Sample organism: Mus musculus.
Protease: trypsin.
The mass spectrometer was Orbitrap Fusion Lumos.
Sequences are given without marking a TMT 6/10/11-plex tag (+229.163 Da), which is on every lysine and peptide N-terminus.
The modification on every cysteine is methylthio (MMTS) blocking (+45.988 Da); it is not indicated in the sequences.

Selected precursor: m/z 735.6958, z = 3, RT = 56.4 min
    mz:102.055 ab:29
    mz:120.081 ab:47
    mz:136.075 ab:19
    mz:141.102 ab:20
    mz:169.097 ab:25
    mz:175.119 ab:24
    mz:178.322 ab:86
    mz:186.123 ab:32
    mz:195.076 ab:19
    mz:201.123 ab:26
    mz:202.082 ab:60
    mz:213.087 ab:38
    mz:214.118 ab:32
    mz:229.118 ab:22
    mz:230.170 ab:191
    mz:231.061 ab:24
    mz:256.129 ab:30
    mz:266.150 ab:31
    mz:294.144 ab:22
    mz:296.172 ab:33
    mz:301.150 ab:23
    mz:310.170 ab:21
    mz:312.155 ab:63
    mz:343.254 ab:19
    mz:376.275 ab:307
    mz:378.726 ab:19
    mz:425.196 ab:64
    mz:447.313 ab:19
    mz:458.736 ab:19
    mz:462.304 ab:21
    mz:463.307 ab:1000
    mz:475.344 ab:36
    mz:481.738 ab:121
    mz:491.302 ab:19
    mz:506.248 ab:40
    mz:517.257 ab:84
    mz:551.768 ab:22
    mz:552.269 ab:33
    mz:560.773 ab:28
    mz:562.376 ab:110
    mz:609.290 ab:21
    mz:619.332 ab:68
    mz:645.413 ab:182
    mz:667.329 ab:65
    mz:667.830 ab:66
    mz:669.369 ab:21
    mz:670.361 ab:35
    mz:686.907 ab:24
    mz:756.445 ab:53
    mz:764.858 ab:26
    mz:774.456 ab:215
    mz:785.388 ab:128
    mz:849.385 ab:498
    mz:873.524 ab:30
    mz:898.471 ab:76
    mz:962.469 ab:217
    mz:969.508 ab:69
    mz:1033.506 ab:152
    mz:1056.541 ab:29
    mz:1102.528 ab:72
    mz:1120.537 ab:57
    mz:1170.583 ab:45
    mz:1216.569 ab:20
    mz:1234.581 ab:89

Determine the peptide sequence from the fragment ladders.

The precursor m/z of 735.6958 at charge 3+ translates to a neutral mass of 2204.066 Da.

y-ion series, C-terminus onward, starting at 19.018 (water plus a proton):
y1 376.275: +357.257 = K(+229.16)
y2 463.307: +87.032 = S
y3 562.376: +99.069 = V
Last y ion to whole peptide (MH+): 1642.70 = a gap that this step does not resolve

Reading the b ions from the N-terminus, with a proton (1.007) as the start:
b2 506.248: +505.241 = tentatively E + M(+15.99), after taking off the terminal +229.16, order unknown
b3 619.332: +113.084 = L/I
b5 849.385: +230.053 = tentatively D + D
b6 962.469: +113.084 = L/I
b7 1033.506: +71.037 = A
b8 1120.537: +87.031 = S
b9 1234.581: +114.044 = N

From b 1234.581, y 562.376 and the neutral mass: 409.12 = a gap that this step does not resolve

Putting the steps together: [505.241]L[230.053]LASN[409.12]VSK. This is not a full sequence. Any L could be I.

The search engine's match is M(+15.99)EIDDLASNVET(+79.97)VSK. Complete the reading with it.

Gap 505.241 -> (+229.16)-M(+15.99)E (505.241)
Gap 230.053 -> DD (230.054)
Gap 409.12 -> VET(+79.97) (409.125)
The whole peptide comes to 2204.069 Da, against 2204.066 measured.

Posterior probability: 99%
Ions assigned:
- 463.307: y2
- 849.385: b5
- 376.275: y1
- 962.469: b6
- 774.456: y5-H3PO4
- 230.170: tag ion
- 645.413: y4-H3PO4
- 1033.506: b7
- 785.388: b5-CH4SO
- 562.376: y3
- 1234.581: b9
- 898.471: b6-CH4SO
- 1102.528: b8-H2O
- 969.508: b7-CH4SO
- 619.332: b3
- 202.082: int. SN
- 1120.537: b8
- 1170.583: b9-CH4SO
- 506.248: b2
- 670.361: b4-CH4SO
- 186.123: int. NV-CO
- 214.118: int. NV
- 873.524: y6-H3PO4
- 102.055: immonium E
- 1056.541: b8-CH4SO
- 201.123: int. ID-CO
- 231.061: int. DD
- 301.150: int. SNV
- 229.118: int. ID
- 1216.569: b9-H2O